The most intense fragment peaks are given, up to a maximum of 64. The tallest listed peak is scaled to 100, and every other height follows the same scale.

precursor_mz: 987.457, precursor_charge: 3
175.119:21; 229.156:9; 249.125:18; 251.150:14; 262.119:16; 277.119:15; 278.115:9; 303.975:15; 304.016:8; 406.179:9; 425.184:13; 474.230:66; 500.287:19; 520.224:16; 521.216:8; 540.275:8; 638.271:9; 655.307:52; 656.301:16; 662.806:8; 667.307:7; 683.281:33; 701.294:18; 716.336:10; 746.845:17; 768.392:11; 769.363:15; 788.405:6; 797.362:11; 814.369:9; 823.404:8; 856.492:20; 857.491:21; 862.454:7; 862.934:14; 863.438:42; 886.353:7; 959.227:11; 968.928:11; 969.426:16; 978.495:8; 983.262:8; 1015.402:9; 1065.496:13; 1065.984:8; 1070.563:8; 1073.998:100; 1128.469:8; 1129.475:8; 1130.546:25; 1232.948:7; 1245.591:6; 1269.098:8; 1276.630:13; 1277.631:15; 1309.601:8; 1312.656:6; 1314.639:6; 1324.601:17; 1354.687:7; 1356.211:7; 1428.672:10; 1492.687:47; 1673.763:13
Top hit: EFFNYLPLSNQDPAPVLEC(cam)HDPSDR (0.99)
Modifications: carbamidomethylation on C19; Calculated mass: 2959.3447 Da; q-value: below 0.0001; From protein: Propionyl-CoA carboxylase beta chain, mitochondrial (PCCB, Q2TBR0); Protein's organism: Bos taurus
Ions assigned: 1073.998 (y19²⁺), 474.230 (y4), 655.307 (PLSNQD internal), 1492.687 (y13), 683.281 (b5-H2O), 1130.546 (y20²⁺), 175.119 (y1), 701.294 (b5), 249.125 (a2), 746.845 (y13²⁺), 1324.601 (y11), 262.119 (FN internal), 969.426 (y17²⁺ 13C), 520.224 (b4-H2O), 277.119 (b2), 1065.496 (y19-NH3²⁺), 425.184 (FNY internal), 797.362 (b6-NH3), 968.928 (y17²⁺), 814.369 (b6), 406.179 (b3-H2O), 1015.402 (y8), 278.115 (NY internal), 1129.475 (y9 13C), 1269.098 (y22²⁺), 1128.469 (y9), 662.806 (y11²⁺), 540.275 (PLSNQ internal), 886.353 (y7)

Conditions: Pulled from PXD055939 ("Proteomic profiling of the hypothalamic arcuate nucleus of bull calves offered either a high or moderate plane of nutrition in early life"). Origin (species): Bos taurus. Sample conditions: material: hypothalamic arcuate nucleus. Protease used: trypsin. Instrument and fragmentation method: Q Exactive HF, HCD.